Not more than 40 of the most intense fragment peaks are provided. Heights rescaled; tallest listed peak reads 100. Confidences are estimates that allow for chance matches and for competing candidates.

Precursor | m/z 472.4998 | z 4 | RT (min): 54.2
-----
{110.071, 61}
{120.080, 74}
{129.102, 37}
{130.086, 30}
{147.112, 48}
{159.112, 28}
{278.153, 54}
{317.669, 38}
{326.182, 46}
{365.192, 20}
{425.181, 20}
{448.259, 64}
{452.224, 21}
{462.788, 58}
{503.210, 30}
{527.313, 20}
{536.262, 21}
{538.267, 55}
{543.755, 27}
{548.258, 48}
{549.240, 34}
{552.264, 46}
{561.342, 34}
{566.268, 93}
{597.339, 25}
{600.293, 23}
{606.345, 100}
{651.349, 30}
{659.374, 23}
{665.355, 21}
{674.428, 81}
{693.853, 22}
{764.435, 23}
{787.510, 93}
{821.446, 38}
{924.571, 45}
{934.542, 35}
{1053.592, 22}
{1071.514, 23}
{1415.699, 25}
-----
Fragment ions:
120.080: immonium F
110.071: immonium H
147.112: y1
129.102: y1-H2O
130.086: y1-NH3
1071.514: y9
693.853: y12-H2O++
536.262: y9++
First choice: LGVNVFSVSTDTHFVHK
Probability correct: 60%

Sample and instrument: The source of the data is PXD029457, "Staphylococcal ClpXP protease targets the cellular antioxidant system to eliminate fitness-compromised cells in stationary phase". Derived from Staphylococcus aureus. The digestion used trypsin. Measured on Orbitrap Fusion Lumos.